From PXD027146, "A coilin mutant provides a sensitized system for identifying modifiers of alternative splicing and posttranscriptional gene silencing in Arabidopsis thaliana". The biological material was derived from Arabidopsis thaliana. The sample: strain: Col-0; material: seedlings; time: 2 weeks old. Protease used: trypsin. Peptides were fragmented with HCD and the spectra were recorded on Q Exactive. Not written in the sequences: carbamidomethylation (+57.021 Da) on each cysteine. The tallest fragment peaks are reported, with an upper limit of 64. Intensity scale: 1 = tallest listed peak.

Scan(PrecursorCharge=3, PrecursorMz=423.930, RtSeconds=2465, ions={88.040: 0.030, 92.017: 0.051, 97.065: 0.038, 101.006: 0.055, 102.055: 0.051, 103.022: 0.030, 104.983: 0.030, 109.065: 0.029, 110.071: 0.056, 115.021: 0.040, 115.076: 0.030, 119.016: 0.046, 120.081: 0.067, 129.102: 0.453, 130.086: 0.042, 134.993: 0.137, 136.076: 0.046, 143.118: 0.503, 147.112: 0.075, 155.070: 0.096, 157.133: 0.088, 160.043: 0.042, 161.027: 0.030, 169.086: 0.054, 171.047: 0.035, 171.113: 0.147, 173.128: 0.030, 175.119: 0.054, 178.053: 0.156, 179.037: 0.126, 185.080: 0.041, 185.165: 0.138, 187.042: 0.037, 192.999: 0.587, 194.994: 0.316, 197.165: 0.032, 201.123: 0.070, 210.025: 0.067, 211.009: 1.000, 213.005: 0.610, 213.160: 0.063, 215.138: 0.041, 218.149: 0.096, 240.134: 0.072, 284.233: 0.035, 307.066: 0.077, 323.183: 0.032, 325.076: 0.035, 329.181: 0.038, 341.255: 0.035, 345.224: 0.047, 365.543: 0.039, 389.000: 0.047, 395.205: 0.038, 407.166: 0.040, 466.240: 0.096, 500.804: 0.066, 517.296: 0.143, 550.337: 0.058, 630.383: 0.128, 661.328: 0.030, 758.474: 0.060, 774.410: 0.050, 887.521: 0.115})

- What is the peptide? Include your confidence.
  GIVLEKIGIEAK
Conf.: firm, 99%

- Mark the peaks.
  102.06 -> imm E, 129.10 -> y1-H2O, 130.09 -> y1-NH3, 143.12 -> a2, 147.11 -> y1, 171.11 -> b2, 201.12 -> y2-NH3, 218.15 -> y2, 329.18 -> y3-H2O, 500.80 -> y9 2+, 517.30 -> y5, 550.34 -> y10 2+, 630.38 -> y6, 758.47 -> y7, 887.52 -> y8